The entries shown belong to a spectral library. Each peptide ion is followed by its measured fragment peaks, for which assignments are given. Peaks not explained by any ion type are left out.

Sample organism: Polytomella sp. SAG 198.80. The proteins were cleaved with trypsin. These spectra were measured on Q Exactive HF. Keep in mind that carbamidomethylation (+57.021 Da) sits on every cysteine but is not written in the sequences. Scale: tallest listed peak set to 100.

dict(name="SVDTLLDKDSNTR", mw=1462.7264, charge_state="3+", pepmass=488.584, peak_mz=[159.113, 169.097, 175.119, 187.108, 187.144, 189.087, 215.139, 217.082, 276.164, 312.156, 330.167, 342.202, 360.685, 403.182, 418.199, 465.739, 472.240, 474.741, 477.242, 531.283, 581.806, 592.268, 630.317, 639.320, 720.362, 817.375, 835.390, 930.466, 948.474], intensity=[23, 2, 2, 4, 2, 2, 1, 5, 1, 12, 4, 1, 6, 1, 4, 1, 1, 12, 21, 8, 8, 37, 5, 27, 49, 8, 100, 8, 77], assignment=["a2", "b2-H2O", "y1", "b2", "internal TL-CO", "internal DT-CO", "internal TL", "internal DT", "y2", "internal DTL-H2O", "internal DTL", "internal LLD", "y6^2", "b4", "y7^2", "y8-H2O^2", "internal LDKD", "y8^2", "y4", "y9^2", "y10^2", "y5", "y11-H2O^2", "y11^2", "y6", "y7-H2O", "y7", "y8-H2O", "y8"])
Estimated confidence: 99%

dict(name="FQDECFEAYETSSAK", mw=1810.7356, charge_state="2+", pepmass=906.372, peak_mz=[120.081, 129.102, 130.086, 133.043, 136.076, 147.113, 217.081, 218.150, 235.107, 244.094, 245.076, 259.108, 276.134, 293.112, 305.182, 308.107, 348.154, 374.134, 391.159, 392.215, 405.109, 437.148, 493.262, 508.183, 604.298, 622.304, 785.366, 856.405, 985.443, 1132.509, 1292.552, 1536.615], intensity=[19, 3, 1, 1, 2, 3, 2, 3, 2, 5, 2, 6, 14, 2, 5, 2, 5, 5, 15, 11, 10, 5, 21, 4, 7, 24, 52, 65, 57, 81, 68, 100], assignment=["Imm-F", "y1-H2O", "y1-NH3", "Imm-C(cam)", "Imm-Y", "y1", "internal DE-CO", "y2", "internal AY", "internal QD", "internal DE", "b2-NH3", "b2", "internal YE", "y3", "internal CF", "internal FEA", "b3-NH3", "b3", "y4", "internal DEC", "internal ECF", "y5", "internal CFEA", "y6-H2O", "y6", "y7", "y8", "y9", "y10", "y11", "y13"])
Estimated confidence: 99%

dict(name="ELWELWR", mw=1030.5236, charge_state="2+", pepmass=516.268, peak_mz=[102.055, 159.091, 175.119, 215.139, 243.133, 272.174, 300.170, 316.130, 344.170, 361.198, 386.692, 411.202, 457.257, 474.282, 585.311, 603.322, 789.403], intensity=[1, 14, 8, 14, 2, 2, 1, 4, 7, 10, 2, 4, 3, 33, 13, 60, 100], assignment=["a1", "Imm-W", "y1", "a2", "b2", "internal LW-CO", "internal LW", "internal WE", "y2-NH3", "y2", "y5-NH3^2", "b3-H2O", "y3-NH3", "y3", "y4-H2O", "y4", "y5"])
Estimated confidence: 98%

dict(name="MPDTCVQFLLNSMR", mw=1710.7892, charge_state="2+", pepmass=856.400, peak_mz=[104.053, 120.081, 175.119, 217.082, 296.124, 314.136, 344.128, 393.190, 427.160, 507.233, 620.318, 733.399, 880.465, 1008.525, 1107.588, 1267.628, 1483.698], intensity=[1, 4, 7, 1, 3, 3, 4, 2, 3, 9, 18, 29, 50, 100, 73, 61, 81], assignment=["Imm-M", "Imm-F", "y1", "internal DT", "internal PDT-H2O", "internal PDT", "b3", "y3", "b4-H2O", "y4", "y5", "y6", "y7", "y8", "y9", "y10", "y12"])
Estimated confidence: 99%

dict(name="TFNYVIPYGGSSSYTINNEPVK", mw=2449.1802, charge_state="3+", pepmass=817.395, peak_mz=[102.054, 120.080, 129.101, 130.085, 136.075, 147.112, 183.148, 197.127, 211.142, 215.137, 221.127, 249.121, 250.118, 278.112, 318.143, 326.171, 343.231, 363.163, 375.163, 377.179, 454.261, 526.226, 586.313, 625.292, 700.357, 914.495, 1164.573, 1395.670, 1452.688], intensity=[1, 7, 8, 3, 11, 9, 3, 3, 3, 3, 10, 5, 6, 7, 6, 3, 34, 13, 8, 13, 7, 23, 9, 26, 57, 79, 36, 35, 100], assignment=["Imm-E", "Imm-F", "y1-H2O", "y1-NH3", "Imm-Y", "y1", "internal IP-CO", "internal PV", "internal IP", "internal TI", "a2", "b2", "internal NY-CO", "internal NY", "internal PYG", "internal EPV", "y3", "b3", "internal PYGG", "internal NYV", "y4-H2O", "b4", "y5", "b5", "y6", "y8", "y10", "y13", "y14"])
Estimated confidence: 99%